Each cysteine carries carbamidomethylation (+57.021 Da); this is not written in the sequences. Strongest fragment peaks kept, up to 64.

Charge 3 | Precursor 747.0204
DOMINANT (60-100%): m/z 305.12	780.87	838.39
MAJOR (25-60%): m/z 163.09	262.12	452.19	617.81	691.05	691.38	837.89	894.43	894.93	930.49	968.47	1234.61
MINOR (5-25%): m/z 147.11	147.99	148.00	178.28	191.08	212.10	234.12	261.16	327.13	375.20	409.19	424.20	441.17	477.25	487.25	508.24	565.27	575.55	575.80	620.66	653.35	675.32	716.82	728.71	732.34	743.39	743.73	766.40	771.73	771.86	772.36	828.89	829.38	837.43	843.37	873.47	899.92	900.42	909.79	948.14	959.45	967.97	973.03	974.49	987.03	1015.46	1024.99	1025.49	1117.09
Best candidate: [Carbamyl]-FNFLNPNDPYHAYYRHK
Confidence: very likely
Modified residues: carbamylation on the N-terminus
Precursor error: -0.1 ppm
Share of listed intensity explained: 64%
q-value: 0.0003
Assignments: 147.11 (y1), 163.09 (a1), 191.08 (b1), 212.10 (NP internal), 234.12 (NF-CO internal), 262.12 (NF internal), 305.12 (b2), 327.13 (PND internal), 375.20 (NFL internal), 424.20 (a3), 441.17 (NPND internal), 452.19 (b3), 565.27 (b4), 617.81 (y9++), 675.32 (y10++), 732.34 (y11++), 766.40 (y5), 771.86 (y12-H2O++), 772.36 (y12-NH3++), 780.87 (y12++), 828.89 (y13-H2O++), 829.38 (y13-NH3++), 837.43 (y6), 837.89 (y13++), 838.39 (y13++ isotope), 894.43 (y14++), 894.93 (y14++ isotope), 959.45 (y15-NH3++), 967.97 (y15++), 968.47 (y15++ isotope), 974.49 (y7), 1024.99 (y16++), 1234.61 (y9)

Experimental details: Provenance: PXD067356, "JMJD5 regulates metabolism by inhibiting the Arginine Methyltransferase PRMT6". Species listed for the study: Homo sapiens and Mus musculus. Experimental condition: genotype: JMJD5 catalytically dead mutant. Peptides were generated by digestion with trypsin. Data were collected with HCD fragmentation on Orbitrap Fusion Lumos.